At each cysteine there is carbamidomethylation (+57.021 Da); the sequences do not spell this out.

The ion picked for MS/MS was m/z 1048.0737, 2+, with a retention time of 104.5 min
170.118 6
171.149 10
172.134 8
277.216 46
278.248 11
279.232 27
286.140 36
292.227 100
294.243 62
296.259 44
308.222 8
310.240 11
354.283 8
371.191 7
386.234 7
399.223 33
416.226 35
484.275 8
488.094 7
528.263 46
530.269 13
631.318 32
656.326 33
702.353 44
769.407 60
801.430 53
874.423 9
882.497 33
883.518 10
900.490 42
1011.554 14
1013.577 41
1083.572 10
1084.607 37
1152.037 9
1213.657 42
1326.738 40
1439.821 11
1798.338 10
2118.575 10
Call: (+43.01)-EILEQLLEAIVVATNPSGR, near certain
Chemical formula: C91H155N25O31
Monoisotopic mass: 2094.1321 Da
Matched intensity: 60%
Backbone bonds with an ion: 14 of 18
Protein match: Protein polybromo-1 (PBRM1, Q86U86)
Fragment annotation:
  286.140 b2
  371.191 internal-LEQ
  399.223 b3
  416.226 y4
  484.275 internal-ILEQ
  528.263 b4
  530.269 y5
  631.318 y6
  656.326 b5
  702.353 y7
  769.407 b6
  801.430 y8
  882.497 b7
  900.490 y9
  1013.577 y10
  1084.607 y11
  1213.657 y12
  1326.738 y13
  1439.821 y14

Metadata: Biological source: Homo sapiens. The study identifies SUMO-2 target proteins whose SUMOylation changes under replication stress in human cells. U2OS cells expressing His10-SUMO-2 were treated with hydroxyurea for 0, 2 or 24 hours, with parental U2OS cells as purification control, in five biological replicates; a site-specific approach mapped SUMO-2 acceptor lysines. The proteins underwent trypsin digestion. Tandem mass spectra were obtained by HCD.